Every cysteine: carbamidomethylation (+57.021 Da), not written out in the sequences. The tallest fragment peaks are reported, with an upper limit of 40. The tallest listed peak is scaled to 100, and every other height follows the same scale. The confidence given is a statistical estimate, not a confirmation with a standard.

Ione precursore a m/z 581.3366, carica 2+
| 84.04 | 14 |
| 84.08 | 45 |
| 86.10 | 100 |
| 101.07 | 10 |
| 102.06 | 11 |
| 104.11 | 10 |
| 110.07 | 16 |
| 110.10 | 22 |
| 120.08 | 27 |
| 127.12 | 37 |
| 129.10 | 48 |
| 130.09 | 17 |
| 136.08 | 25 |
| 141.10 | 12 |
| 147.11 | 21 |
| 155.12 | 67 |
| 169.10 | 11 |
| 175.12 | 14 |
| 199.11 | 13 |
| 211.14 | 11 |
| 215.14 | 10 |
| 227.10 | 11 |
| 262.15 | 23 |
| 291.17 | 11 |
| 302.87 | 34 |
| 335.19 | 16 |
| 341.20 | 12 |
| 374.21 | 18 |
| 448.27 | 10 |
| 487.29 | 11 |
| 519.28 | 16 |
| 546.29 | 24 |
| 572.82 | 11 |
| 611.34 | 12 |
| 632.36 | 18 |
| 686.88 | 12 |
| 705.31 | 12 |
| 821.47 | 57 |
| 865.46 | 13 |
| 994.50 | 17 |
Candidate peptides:
1. (+26)-KWPLYLSTK (70%)
Measured neutral mass: 1160.659 Da
Fragment matches:
84.08 imm K-17
86.10 imm L/I
127.12 a1
129.10 y1-18
130.09 y1-17
136.08 imm Y
147.11 y1
155.12 b1
211.14 int. PL
335.19 y3
341.20 b2
374.21 int. PLY
448.27 y4
487.29 int. PLYL
572.82 precursor-17^2
611.34 y5
821.47 y7

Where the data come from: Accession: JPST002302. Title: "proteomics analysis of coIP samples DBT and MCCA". Origin (species): Mus musculus. Sample conditions: genotype: wild type; treatment: IgG control pull-down. The digestion used trypsin. The instrument in this experiment was Q Exactive; ions were fragmented by HCD.